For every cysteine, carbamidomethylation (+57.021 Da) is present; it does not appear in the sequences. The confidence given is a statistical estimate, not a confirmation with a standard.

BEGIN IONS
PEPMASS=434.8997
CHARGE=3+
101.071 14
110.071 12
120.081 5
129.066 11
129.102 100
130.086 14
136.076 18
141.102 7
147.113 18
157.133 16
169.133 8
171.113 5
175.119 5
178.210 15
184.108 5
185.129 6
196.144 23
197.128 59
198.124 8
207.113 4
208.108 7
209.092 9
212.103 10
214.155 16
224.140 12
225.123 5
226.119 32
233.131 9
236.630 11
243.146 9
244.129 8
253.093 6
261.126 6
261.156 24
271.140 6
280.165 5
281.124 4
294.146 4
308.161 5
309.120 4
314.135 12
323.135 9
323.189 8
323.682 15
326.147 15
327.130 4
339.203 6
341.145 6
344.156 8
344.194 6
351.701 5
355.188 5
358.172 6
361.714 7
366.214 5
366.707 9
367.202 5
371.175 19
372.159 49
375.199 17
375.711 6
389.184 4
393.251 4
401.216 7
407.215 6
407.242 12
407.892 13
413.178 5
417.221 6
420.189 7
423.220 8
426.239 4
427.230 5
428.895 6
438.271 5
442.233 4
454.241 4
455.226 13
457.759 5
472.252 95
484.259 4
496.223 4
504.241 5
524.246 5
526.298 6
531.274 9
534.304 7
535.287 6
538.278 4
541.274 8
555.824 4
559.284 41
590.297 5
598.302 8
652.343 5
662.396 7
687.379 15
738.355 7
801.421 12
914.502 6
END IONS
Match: QIM(ox)LNKSPNNK - firm
Molecular formula: C54H95N17O18S
Theoretical neutral mass: 1301.6762 Da
Precursor error: +0.8 ppm
Share of listed intensity explained: 55%
Precursor neutral mass: 1301.677 Da
Ion assignments: y1 147.113, y2 261.156, y3 375.199, y4 472.252, y4^2 236.630, y5 559.284, y6 687.379, y6^2 344.194, y7 801.421, y7^2 401.216, y8 914.502, y8^2 457.759, y9^2 531.274, b3 389.184, y1-H2O 129.102, y1-NH3 130.086, y2-H2O 243.146, y2-NH3 244.129, y3-NH3 358.172, y4-H2O 454.241, y4-NH3 455.226, y5-H2O 541.274, y5-H2O^2 271.140, b2-H2O 224.140, b2-NH3 225.123, b3-H2O 371.175, b3-NH3 372.159, b4-CH4SO 438.271, b4-H2O 484.259, b5-H2O 598.302, b7-H2O^2 407.215, a1 101.071, a2 214.155, precursor-H2O^3 428.895, internal PN-CO 184.108, internal PN 212.103, internal IM(ox)-CO 233.131, internal IM(ox) 261.126, internal PNN 326.147, internal SPNN 413.178, internal NKSP 427.230

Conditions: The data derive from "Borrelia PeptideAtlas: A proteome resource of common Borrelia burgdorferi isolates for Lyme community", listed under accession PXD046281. The specimen is from Borreliella burgdorferi. Recorded for this sample: run type: fraction series; strain: B31-5A4; extract: total proteome, high pH reversed-phase fractionation; fraction: fraction 2.